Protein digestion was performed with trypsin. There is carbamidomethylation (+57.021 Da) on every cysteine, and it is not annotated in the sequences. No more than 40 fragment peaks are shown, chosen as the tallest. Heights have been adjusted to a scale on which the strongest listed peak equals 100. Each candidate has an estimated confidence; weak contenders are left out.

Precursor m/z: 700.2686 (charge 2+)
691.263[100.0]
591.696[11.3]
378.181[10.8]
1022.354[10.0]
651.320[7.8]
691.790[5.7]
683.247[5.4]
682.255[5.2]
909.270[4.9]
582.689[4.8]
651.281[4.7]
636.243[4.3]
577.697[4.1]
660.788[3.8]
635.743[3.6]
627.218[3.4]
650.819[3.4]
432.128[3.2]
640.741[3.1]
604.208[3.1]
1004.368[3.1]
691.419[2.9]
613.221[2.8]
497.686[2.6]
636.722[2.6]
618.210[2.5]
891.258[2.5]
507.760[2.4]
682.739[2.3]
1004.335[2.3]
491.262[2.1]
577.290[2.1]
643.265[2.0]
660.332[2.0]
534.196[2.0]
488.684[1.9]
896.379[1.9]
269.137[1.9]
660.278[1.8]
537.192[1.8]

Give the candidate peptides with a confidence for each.
ERY[Phospho]Y[Phospho]HICAK
Match confidence: 99%

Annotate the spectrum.
378.18 (y3), 491.26 (y4), 635.74 (y8++), 909.27 (b5), 1022.35 (b6), 591.70 (b7++), 627.22 (b8++), 891.26 (b5-H2O), 1004.34 (b6-H2O), 582.69 (b7-H2O++), 618.21 (b8-H2O++), 651.28 (p-H3PO4++), 691.26 (p-H2O++), 636.24 (y8++ isotope)

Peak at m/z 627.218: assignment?
The peak at m/z 627.218 comes from b8++, that is, the first 8 residues (ERYYHICA), charge 2+.

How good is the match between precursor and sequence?
theoretical_mz=700.2669; error=+2.4 ppm.